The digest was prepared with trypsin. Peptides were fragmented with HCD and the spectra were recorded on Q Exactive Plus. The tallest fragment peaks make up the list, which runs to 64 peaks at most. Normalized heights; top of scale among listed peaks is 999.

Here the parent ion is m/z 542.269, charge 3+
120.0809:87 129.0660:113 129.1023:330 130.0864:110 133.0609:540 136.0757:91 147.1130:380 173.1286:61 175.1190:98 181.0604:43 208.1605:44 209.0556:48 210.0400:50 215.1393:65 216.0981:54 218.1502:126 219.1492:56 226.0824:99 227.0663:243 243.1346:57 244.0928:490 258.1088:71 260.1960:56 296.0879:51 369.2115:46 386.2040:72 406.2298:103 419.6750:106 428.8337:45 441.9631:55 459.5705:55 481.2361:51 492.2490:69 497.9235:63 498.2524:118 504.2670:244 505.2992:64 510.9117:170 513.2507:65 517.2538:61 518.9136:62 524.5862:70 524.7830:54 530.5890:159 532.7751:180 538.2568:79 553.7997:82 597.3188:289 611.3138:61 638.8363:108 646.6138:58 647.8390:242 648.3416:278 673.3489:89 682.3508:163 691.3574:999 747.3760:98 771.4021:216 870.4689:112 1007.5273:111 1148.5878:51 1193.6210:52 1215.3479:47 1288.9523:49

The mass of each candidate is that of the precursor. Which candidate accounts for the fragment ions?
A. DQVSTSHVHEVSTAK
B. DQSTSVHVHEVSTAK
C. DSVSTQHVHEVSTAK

B: DQSTSVHVHEVSTAK. The number of matched b and y ions is 11 for A, 15 for B and 9 for C.

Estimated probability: 99%
Fragment matches: y1-H2O 129.1023, y1-NH3 130.0864, y1 147.1130, a2 216.0981, y2 218.1502, b2-H2O 226.0824, b2-NH3 227.0663, b2 244.0928, y7 2+ 386.2040, y4 406.2298, y9 2+ 504.2670, y5 505.2992, y10 2+ 553.7997, y11 2+ 597.3188, y12-H2O 2+ 638.8363, y12 2+ 647.8390, y12 2+ 13C 648.3416, y13-H2O 2+ 682.3508, y13 2+ 691.3574, y7 771.4021, y8 870.4689, y9 1007.5273, y11 1193.6210